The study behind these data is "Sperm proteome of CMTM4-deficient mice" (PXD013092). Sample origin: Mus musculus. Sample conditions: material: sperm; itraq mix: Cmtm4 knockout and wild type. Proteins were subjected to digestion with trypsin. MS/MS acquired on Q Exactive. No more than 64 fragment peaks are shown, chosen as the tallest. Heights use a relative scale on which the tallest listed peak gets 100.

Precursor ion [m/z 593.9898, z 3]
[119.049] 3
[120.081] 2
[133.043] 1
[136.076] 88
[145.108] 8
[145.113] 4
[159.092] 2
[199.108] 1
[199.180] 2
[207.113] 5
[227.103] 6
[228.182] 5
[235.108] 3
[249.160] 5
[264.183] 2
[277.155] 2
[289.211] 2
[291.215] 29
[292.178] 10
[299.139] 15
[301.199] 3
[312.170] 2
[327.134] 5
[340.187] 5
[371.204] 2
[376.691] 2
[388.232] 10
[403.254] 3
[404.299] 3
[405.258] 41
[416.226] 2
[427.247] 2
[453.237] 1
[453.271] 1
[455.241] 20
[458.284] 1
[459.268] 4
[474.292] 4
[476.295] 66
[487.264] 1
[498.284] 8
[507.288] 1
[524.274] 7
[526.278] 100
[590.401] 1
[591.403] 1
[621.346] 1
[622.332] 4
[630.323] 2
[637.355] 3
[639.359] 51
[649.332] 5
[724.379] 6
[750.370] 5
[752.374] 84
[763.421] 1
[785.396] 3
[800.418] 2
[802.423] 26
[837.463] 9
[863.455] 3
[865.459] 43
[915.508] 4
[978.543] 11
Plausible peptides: {"(+144.10)-FYAPELLYYANK(+144.10)": 0.99}
Mods: an iTRAQ 4-plex tag on the N-terminus and an iTRAQ 4-plex tag on K12
Calculated monoisotopic mass: 1778.9487 Da
Precursor error: -0.6 ppm
Bonds covered: 10 of 11
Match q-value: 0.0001
From protein: Albumin (ALB, P02769)
Taxon: Bos taurus
Labelled peaks: b3 = 526.278; imm Y = 136.076; b5 = 752.374; y3 = 476.295; y4 = 639.359; b6 = 865.459; y2 = 405.258; y1 = 291.215; y5 = 802.423; b2 = 455.241; internal YY-CO = 299.139; b7 = 978.543; y2-NH3 = 388.232; b1 = 292.178; a6 = 837.463; intact tag = 145.108; a3 = 498.284; a5 = 724.379; internal PE = 227.103; internal YA-CO = 207.113; internal YY = 327.134; internal PEL = 340.187; internal LY-CO = 249.160; y3-NH3 = 459.268; y6 = 915.508; y4-NH3 = 622.332; y5-NH3 = 785.396; internal YA = 235.108; internal LY = 277.155; imm F = 120.081; a2 = 427.247; a1 = 264.183; internal PELL = 453.271; y3-H2O = 458.284; internal PE-CO = 199.108; y4-H2O = 621.346